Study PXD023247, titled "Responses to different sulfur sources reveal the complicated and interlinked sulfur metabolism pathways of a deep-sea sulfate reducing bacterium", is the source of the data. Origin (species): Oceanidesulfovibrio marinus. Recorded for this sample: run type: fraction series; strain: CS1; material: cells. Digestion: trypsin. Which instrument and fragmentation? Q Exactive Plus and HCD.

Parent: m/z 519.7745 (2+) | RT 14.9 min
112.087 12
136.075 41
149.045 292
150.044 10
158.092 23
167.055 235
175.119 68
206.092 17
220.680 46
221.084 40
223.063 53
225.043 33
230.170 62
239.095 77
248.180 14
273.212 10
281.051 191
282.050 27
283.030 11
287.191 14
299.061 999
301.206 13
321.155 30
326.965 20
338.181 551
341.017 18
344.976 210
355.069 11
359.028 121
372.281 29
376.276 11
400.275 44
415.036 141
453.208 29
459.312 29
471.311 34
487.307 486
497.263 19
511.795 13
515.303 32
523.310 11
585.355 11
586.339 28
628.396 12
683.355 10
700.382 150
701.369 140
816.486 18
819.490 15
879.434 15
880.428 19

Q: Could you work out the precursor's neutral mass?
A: Neutral mass: 1037.534 Da; formula: (m/z − 1.00728) × 2.

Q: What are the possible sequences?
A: (tmt)-LDAGDYR, probability 85%; something else, probability 15%

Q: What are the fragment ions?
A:
112.087,Imm-R-NH3
136.075,Imm-Y
158.092,y1-NH3
175.119,y1
230.170,whole tag
321.155,y2-NH3
338.181,y2
453.208,y3
586.339,b4
683.355,b5-H2O
701.369,b5